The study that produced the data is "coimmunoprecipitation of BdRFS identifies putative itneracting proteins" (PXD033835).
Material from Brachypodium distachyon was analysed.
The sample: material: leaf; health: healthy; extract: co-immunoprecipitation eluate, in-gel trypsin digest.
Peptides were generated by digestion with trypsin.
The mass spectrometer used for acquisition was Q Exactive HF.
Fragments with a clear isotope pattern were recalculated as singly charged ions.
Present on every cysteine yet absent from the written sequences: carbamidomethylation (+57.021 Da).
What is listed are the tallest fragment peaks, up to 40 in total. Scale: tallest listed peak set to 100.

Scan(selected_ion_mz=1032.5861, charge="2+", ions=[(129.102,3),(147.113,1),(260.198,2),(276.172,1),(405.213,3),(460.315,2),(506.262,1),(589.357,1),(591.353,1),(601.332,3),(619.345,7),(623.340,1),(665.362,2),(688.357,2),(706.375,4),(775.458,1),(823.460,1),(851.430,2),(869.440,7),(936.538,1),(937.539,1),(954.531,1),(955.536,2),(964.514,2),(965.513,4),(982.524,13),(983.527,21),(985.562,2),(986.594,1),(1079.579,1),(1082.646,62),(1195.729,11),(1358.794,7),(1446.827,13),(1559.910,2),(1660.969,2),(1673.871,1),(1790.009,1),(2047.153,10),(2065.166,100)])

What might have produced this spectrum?
1. KFETLSYLPPLSVESLLK (0.99)

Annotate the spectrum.
147.113 (y(1)) | 260.198 (y(2)) | 460.315 (y(4)) | 589.357 (y(5)) | 775.458 (y(7)) | 1082.646 (y(10)) | 1195.729 (y(11)) | 1358.794 (y(12)) | 276.172 (b(2)) | 405.213 (b(3)) | 506.262 (b(4)) | 619.345 (b(5)) | 706.375 (b(6)) | 869.440 (b(7)) | 982.524 (b(8)) | 1079.579 (b(9)) | 129.102 (y(1)-18) | 601.332 (b(5)-18) | 851.430 (b(7)-18) | 964.514 (b(8)-18) | 1673.871 (b(15)-18) | 591.353 (a(5)) | 954.531 (a(8)) | 623.340 (PPLSVE internal)

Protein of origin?
Ribulose bisphosphate carboxylase small subunit, chloroplastic (LOC100840557, I1IIT7), residues 58 to 75; number of other genes with the same peptide: 1.

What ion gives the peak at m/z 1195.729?
The ion y(11) gives the peak at m/z 1195.729; it corresponds to the last 11 residues (LPPLSVESLLK), charge 1+.

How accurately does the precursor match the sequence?
+1.1 ppm, based on a calculated m/z of 1032.5850.